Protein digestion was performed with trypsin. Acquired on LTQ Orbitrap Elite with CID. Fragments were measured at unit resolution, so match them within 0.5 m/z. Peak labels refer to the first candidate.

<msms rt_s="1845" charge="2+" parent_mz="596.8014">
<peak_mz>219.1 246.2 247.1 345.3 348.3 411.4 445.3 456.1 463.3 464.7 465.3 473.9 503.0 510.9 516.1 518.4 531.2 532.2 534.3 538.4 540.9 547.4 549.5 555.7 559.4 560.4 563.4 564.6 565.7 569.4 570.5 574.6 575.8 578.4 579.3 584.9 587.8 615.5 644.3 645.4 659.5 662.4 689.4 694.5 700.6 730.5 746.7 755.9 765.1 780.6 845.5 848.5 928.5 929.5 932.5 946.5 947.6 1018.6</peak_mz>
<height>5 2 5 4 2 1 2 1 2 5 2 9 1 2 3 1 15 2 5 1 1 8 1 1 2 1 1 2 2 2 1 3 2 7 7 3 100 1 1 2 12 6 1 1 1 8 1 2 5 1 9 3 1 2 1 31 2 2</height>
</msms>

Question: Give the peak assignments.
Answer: {"246.2": "y(2)", "345.3": "y(3)", "531.2": "y(5)", "659.5": "y(6)", "730.5": "y(7)", "845.5": "y(8)", "946.5": "y(9)", "473.9": "y(9)++", "547.4": "y(10)++", "247.1": "b(2)", "348.3": "b(3)", "534.3": "b(5)", "662.4": "b(6)", "848.5": "b(8)", "1018.6": "b(10)", "219.1": "a(2)", "587.8": "parent-H2O++", "532.2": "y(5) M+1"}

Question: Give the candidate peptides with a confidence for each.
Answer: VFTDAQGEVAR
Est. probability: 99%

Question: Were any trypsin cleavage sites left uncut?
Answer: There are none.

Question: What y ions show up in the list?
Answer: y2, y3, y5, y6, y7, y8, y9 and y10.

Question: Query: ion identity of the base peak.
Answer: The peak at m/z 587.8 is parent-H2O++: the whole peptide after loss of water.

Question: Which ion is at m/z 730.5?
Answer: m/z: 730.5 | Ion: y(7) | Description: the last 7 residues (AQGEVAR), charge 1+